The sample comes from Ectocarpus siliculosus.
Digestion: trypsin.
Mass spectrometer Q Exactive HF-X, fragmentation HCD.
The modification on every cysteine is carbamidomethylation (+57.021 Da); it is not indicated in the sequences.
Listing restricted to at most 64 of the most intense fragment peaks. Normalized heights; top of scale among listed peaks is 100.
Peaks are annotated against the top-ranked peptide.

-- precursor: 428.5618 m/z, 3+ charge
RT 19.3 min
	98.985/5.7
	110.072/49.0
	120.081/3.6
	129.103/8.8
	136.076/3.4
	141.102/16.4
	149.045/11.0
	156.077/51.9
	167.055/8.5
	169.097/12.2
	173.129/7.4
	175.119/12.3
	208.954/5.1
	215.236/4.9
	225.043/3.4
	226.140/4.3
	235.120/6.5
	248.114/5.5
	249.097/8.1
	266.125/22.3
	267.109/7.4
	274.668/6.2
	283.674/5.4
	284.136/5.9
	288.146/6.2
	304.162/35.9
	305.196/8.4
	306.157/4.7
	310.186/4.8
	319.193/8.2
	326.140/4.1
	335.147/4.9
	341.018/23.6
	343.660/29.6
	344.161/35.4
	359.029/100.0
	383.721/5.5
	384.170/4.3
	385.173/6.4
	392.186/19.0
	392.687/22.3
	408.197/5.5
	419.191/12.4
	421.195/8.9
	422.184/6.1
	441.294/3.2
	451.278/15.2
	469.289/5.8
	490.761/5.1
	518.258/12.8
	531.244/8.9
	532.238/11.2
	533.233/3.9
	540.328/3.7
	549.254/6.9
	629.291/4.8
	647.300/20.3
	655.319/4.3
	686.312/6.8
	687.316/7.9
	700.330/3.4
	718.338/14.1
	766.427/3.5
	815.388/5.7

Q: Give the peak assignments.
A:
y_1: 175.119
b_4-H2O(2+): 226.140
b_5-H2O(2+): 274.668
b_5(2+): 283.674
y_2: 304.162
b_6-H2O(2+): 310.186
b_6(2+): 319.193
internal SPAE: 385.173
y_7(2+): 408.197
y_3: 419.191
a_4: 441.294
b_4-H2O: 451.278
b_4: 469.289
b_9(2+): 490.761
y_4: 518.258
y_5-H2O: 629.291
y_5: 647.300
y_6-H2O: 700.330
y_6: 718.338
b_7: 766.427
y_7: 815.388

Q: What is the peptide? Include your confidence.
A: RKPSPAEVDER (99%)

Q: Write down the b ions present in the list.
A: b4, b5, b6, b7 and b9.

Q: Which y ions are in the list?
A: y1, y2, y3, y4, y5, y6 and y7.

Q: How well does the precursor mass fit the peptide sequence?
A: Taking 428.5616 as the calculated m/z, the error equals +0.5 ppm.

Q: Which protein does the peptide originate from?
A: TIC 20 related, plastid import (TIC, D8LTM8), residues 159 to 169.